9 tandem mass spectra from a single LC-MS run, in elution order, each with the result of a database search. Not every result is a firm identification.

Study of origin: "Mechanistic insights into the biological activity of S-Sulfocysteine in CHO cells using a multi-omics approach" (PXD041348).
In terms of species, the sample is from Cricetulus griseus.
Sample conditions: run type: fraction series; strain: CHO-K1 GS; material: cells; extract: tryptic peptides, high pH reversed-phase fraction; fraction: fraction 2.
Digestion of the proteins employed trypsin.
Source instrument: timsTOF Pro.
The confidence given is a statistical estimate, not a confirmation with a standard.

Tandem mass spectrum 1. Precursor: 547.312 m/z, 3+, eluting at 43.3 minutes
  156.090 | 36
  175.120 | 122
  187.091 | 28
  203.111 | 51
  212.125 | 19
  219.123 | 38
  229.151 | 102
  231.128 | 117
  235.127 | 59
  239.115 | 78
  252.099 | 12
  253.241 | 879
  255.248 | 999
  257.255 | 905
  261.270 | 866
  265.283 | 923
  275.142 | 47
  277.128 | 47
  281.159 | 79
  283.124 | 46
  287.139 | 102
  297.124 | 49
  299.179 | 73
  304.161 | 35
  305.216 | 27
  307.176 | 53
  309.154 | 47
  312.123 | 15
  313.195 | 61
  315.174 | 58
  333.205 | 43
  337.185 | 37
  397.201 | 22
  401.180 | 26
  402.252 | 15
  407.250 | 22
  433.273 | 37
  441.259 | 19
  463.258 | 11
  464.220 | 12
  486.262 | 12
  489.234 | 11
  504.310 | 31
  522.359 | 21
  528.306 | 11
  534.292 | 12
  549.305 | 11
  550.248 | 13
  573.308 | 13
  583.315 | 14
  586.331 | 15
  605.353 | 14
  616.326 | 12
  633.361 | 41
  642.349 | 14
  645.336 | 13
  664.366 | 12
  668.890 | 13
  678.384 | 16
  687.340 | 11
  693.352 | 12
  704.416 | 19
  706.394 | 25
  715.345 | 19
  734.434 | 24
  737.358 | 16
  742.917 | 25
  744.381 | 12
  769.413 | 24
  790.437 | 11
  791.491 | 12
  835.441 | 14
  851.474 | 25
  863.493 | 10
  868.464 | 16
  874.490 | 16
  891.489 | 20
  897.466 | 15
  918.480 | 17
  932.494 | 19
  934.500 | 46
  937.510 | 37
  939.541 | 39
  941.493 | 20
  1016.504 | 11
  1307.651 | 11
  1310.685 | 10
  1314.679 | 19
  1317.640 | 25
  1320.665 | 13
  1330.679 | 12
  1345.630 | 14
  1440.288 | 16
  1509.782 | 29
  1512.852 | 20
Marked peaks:
mz,ion
175.120,y_1
304.161,y_2
433.273,b_1
504.310,b_2
668.890,b_7^2
287.139,y_2-NH3
401.180,y_3-H2O
891.489,y_5-NH3
616.326,b_3-NH3
605.353,a_3
305.216,tag ion
Suggested sequence: [TMTpro]-QAEVGK[TMTpro]DER
Confidence in the match: 90%

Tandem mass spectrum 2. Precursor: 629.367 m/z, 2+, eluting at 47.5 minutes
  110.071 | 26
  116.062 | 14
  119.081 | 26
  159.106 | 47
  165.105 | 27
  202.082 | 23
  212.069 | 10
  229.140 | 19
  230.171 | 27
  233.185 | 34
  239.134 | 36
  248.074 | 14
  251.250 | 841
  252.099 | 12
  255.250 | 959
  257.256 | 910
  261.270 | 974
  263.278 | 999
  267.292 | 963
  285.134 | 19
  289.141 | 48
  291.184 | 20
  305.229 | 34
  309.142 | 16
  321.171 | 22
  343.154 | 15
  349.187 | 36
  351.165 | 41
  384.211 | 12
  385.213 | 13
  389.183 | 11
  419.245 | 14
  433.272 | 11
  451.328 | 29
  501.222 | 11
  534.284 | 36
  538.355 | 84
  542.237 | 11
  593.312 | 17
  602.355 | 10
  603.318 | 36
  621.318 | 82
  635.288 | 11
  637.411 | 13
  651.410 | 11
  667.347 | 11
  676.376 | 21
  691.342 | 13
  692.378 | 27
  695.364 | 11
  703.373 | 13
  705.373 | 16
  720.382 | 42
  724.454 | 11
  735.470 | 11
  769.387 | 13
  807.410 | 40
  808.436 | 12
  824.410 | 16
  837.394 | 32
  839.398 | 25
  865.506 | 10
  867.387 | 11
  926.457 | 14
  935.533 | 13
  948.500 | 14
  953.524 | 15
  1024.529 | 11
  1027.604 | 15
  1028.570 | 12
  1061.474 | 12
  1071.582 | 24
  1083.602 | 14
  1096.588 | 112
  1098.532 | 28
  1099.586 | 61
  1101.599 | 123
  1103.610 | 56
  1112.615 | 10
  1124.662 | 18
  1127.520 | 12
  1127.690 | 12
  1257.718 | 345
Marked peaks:
mz,ion
451.328,y_1
538.355,y_2
637.411,y_3
724.454,y_4
534.284,b_3
621.318,b_4
720.382,b_5
807.410,b_6
Suggested sequence: [TMTpro]-GDGSVSK[TMTpro]
Confidence in the match: 90%

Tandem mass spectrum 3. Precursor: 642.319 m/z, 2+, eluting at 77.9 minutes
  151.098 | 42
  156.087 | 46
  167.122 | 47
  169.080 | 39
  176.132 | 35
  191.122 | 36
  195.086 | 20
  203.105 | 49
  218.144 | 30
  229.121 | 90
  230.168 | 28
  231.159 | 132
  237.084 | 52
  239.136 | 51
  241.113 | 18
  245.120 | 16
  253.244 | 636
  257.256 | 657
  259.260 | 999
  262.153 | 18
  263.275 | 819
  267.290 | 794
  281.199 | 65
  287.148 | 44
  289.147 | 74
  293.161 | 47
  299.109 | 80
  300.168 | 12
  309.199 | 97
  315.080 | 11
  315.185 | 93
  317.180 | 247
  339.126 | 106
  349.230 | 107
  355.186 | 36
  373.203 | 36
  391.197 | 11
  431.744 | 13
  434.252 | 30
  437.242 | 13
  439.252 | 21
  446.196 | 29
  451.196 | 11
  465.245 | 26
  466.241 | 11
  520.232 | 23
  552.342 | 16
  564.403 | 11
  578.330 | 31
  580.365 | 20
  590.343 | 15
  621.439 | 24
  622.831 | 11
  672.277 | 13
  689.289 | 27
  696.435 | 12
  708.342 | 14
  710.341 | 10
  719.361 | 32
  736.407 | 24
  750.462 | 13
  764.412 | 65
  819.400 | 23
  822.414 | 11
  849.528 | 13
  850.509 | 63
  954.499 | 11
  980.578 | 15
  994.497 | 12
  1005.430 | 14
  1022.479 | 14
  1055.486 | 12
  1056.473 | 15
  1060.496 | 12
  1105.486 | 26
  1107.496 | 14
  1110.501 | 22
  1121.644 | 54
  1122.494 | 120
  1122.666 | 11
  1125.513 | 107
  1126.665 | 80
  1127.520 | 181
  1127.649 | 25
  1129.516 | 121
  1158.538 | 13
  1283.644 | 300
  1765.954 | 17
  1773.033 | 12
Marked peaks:
mz,ion
262.153,y_2
391.197,y_3
520.232,y_4
819.400,y_6
465.245,b_1
578.330,b_2
764.412,b_3
1022.479,b_5
245.120,y_2-NH3
689.289,y_5-NH3
437.242,a_1
736.407,a_3
994.497,a_5
1283.644,precursor
Suggested sequence: [TMTpro]-C[Carbamidomethyl]LWEESR
Confidence in the match: 90%

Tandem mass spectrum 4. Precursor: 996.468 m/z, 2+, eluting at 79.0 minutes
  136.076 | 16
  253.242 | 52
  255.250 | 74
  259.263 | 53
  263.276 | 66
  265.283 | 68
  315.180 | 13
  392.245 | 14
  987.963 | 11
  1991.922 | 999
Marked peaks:
mz,ion
392.245,b_1
315.180,y_3-H2O
987.963,precursor-NH3^2
1991.922,precursor
136.076,immonium Y
Suggested sequence: [TMTpro]-SPSSDSWTYADASTGR
Confidence in the match: 60%

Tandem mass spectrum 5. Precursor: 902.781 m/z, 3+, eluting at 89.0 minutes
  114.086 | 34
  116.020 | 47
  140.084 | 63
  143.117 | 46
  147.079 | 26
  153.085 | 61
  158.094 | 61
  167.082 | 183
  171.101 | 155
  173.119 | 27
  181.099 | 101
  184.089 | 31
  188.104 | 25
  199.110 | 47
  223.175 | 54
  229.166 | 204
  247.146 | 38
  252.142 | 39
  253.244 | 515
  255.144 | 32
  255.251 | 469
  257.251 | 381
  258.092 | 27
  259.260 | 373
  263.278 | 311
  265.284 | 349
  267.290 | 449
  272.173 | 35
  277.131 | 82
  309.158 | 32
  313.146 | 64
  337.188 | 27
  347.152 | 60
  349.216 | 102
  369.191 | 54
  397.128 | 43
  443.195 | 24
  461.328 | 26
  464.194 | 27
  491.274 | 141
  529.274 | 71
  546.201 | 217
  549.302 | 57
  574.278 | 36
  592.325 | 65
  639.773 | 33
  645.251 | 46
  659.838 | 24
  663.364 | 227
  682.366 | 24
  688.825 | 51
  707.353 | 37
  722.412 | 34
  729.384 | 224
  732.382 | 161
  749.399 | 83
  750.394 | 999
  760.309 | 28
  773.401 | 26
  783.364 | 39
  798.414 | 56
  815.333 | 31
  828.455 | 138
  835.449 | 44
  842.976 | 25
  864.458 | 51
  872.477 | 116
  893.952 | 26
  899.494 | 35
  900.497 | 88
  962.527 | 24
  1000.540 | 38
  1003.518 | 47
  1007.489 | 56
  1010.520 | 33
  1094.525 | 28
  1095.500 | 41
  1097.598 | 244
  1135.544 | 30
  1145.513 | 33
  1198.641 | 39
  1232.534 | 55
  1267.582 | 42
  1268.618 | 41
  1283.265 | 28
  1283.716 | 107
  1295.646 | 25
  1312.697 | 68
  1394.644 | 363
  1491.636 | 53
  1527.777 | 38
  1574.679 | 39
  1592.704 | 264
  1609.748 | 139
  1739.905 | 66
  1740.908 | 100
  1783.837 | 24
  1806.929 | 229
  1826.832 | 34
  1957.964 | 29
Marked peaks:
mz,ion
272.173,y_2
529.274,y_4
729.384,y_6
828.455,y_7
899.494,y_8
1000.540,y_9
1097.598,y_10
549.302,y_10^2
1198.641,y_11
1312.697,y_12
491.274,b_2
592.325,b_3
663.364,b_4
750.394,b_5
1007.489,b_7
1094.525,b_8
1394.644,b_11
1609.748,b_13
158.094,y_1-NH3
255.144,y_2-NH3
1295.646,y_12-NH3
798.414,y_15-NH3^2
732.382,b_5-H2O
1592.704,b_13-NH3
546.201,int(PC[Carbamidomethyl]SSN)
Suggested sequence: [TMTpro]-ADTASPC[Carbamidomethyl]SSNVNTPTAVSLQEPR
Confidence in the match: 99%

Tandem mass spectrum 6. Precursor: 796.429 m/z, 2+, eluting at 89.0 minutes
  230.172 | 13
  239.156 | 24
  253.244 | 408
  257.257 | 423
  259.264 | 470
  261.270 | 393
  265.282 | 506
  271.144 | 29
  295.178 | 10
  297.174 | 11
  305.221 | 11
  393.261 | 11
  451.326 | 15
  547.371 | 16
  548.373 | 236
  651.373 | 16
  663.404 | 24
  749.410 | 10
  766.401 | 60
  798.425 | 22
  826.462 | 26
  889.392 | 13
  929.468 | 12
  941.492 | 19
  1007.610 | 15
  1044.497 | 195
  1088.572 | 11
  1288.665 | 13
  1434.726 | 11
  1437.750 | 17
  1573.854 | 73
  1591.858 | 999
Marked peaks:
mz,ion
451.326,y_1
548.373,y_2
663.404,y_3
826.462,y_4
941.492,y_5
1088.572,y_6
651.373,b_3
766.401,b_4
929.468,b_5
1044.497,b_6
1591.858,precursor
Suggested sequence: [TMTpro]-AQFDYDPK[TMTpro]
Confidence in the match: 90%

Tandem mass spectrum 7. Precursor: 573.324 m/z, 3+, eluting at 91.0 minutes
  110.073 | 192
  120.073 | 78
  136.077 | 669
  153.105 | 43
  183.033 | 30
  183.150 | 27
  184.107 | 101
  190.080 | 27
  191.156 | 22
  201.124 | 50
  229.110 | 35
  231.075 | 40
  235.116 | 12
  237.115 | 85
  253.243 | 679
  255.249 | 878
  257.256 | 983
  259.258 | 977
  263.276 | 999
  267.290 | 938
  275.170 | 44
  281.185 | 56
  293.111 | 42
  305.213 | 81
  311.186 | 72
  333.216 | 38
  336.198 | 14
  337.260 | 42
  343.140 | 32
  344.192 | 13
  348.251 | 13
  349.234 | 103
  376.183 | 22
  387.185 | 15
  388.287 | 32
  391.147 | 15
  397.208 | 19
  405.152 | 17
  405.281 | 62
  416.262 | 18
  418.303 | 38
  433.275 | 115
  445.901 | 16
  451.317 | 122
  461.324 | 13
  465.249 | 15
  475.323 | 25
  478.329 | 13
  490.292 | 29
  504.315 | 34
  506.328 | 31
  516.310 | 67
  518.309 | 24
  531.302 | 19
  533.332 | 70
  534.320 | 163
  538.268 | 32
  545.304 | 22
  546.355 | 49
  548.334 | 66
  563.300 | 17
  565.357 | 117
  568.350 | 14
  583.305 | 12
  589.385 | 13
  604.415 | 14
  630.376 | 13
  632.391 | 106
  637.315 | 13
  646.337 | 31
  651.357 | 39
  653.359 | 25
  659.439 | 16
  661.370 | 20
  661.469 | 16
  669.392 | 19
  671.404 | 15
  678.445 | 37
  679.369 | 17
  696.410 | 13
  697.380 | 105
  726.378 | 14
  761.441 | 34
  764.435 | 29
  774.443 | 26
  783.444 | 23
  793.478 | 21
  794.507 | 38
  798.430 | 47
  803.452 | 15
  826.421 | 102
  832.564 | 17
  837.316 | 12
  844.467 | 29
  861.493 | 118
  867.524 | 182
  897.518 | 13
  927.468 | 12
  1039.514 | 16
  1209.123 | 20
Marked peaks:
mz,ion
451.317,y_1
565.357,y_2
678.445,y_3
793.478,y_4
433.275,b_1
534.320,b_2
697.380,b_3
826.421,b_4
548.334,y_2-NH3
516.310,b_2-H2O
679.369,b_3-H2O
405.281,a_1
506.328,a_2
669.392,a_3
798.430,a_4
136.077,immonium Y
305.213,tag ion
Suggested sequence: [TMTpro]-QTYEVDLNK[TMTpro]
Confidence in the match: 99%

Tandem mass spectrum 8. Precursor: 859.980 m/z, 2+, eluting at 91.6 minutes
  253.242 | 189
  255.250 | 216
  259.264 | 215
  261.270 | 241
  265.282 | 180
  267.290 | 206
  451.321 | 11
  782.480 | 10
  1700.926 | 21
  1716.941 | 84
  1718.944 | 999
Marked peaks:
mz,ion
451.321,y_1
782.480,y_4
1718.944,precursor
Suggested sequence: [TMTpro]-LDSSETTMVK[TMTpro]
Confidence in the match: 60%

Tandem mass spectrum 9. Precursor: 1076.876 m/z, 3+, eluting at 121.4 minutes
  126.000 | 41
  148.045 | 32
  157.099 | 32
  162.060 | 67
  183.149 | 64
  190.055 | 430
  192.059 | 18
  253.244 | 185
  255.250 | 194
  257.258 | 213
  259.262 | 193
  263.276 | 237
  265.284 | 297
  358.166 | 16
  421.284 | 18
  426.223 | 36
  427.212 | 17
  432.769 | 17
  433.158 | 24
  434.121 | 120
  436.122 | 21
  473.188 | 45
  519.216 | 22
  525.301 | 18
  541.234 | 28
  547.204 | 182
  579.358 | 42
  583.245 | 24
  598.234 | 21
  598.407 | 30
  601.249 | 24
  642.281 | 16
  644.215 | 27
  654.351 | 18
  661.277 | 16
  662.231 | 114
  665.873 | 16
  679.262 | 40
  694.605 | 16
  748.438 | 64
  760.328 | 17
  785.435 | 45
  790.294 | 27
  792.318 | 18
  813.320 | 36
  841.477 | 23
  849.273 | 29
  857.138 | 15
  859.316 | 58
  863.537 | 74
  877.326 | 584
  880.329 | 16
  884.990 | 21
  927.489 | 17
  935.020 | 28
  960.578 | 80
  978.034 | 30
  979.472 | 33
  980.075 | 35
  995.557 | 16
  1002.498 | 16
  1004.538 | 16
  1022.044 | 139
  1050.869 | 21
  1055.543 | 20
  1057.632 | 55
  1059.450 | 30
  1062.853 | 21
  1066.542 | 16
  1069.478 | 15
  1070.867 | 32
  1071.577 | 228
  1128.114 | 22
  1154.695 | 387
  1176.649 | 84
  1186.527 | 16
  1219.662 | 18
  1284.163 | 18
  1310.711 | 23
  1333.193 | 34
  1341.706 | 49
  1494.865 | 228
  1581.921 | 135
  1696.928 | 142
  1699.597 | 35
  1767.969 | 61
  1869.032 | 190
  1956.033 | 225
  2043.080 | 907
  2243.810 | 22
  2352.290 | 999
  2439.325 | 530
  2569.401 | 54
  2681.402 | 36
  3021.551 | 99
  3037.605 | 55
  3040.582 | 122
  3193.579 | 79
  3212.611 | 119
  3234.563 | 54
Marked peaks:
mz,ion
863.537,y_5
960.578,y_6
1057.632,y_7
1154.695,y_8
1494.865,y_11
1581.921,y_12
1696.928,y_13
1767.969,y_14
1869.032,y_15
935.020,y_15^2
1956.033,y_16
2043.080,y_17
1022.044,y_17^2
1071.577,y_18^2
1128.114,y_19^2
2352.290,y_20
1176.649,y_20^2
2439.325,y_21
1341.706,y_23^2
190.055,b_1
434.121,b_3
547.204,b_4
662.231,b_5
790.294,b_6
877.326,b_7
1186.527,b_10
1333.193,y_23-NH3^2
3021.551,y_26-H2O
598.234,b_5-CH4SO
644.215,b_5-H2O
813.320,b_7-CH4SO
859.316,b_7-H2O
162.060,a_1
1055.543,precursor-CH4SO^3
1070.867,precursor-H2O^3
473.188,int(EDLD)
Suggested sequence: [Acetyl]-M[Oxidation]EDLDQSPLVSSTADSPSRPPPPPAFK[TMTpro]
Confidence in the match: 99%